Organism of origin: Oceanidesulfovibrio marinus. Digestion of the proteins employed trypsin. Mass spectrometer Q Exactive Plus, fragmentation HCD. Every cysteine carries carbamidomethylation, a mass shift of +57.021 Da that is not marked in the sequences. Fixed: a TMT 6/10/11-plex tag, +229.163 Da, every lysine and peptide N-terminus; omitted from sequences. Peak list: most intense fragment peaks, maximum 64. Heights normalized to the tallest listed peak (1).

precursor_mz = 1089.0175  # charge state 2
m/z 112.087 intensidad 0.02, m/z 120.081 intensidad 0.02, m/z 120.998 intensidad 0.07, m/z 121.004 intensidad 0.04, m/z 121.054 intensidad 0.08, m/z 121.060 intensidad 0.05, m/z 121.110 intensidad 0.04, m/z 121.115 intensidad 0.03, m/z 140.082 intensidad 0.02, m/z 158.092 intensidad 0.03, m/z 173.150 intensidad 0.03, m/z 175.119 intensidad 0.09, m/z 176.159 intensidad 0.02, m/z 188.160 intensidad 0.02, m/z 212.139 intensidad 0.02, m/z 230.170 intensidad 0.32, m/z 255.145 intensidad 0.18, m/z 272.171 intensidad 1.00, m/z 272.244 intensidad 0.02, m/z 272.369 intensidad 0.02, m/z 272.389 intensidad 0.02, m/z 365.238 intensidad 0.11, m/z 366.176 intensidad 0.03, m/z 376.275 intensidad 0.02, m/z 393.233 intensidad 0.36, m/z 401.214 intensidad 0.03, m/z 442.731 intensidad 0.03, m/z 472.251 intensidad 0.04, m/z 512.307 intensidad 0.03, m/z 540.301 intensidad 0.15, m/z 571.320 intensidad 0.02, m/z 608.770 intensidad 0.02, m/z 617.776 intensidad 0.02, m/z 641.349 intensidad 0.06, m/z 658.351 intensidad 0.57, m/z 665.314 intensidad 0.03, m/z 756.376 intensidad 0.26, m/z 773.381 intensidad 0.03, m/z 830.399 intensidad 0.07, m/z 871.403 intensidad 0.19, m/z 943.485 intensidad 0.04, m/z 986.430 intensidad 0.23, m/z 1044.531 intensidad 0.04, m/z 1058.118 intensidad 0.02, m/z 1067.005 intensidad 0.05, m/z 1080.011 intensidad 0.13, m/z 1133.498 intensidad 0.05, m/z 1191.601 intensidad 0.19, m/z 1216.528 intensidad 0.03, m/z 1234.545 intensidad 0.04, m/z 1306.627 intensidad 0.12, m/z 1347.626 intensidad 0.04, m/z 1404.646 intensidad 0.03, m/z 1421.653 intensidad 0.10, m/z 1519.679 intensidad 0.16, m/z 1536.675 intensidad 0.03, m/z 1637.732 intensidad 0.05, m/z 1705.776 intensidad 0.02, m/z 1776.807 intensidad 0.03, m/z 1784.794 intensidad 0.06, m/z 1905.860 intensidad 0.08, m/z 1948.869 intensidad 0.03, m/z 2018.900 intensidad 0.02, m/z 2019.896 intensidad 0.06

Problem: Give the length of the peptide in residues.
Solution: Residues: 17.

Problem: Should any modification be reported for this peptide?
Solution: The answer is no.

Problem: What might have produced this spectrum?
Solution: YFTDDDFTLGDSVAEPR
Certainty: 99%

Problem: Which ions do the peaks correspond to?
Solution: 272.17 [y2], 658.35 [y6], 393.23 [b1], 230.17 [whole tag], 756.38 [b4], 986.43 [b6], 871.40 [b5], 1191.60 [y11], 255.15 [y2-17], 1519.68 [b11], 540.30 [b2], 1080.01 [parent-18^2+], 1306.63 [y12], 365.24 [a1], 1421.65 [y13], 175.12 [y1], 1905.86 [b15], 830.40 [y8], 641.35 [b3], 1784.79 [y16], 1133.50 [b7], 1637.73 [y15], 1234.55 [b8], 472.25 [y4], 943.49 [y9], 1044.53 [y10], 1347.63 [b9], 512.31 [a2], 401.21 [y3], 1536.68 [y14], 158.09 [y1-17], 1404.65 [b10], 1776.81 [b14], 1216.53 [b8-18], 773.38 [y7], 571.32 [y5], 112.09 [Imm-R-17], 1705.78 [b13], 120.08 [Imm-F]

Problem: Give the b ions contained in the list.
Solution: b1, b2, b3, b4, b5, b6, b7, b8, b9, b10, b11, b13, b14 and b15.

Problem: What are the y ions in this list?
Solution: y1, y2, y3, y4, y5, y6, y7, y8, y9, y10, y11, y12, y13, y14, y15 and y16.

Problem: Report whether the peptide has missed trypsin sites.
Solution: It has none.

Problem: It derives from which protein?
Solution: phosphoribulokinase (E8L03_15670, A0ABX6NI04), residues 625 to 641 (other genes whose proteins hold it: 1).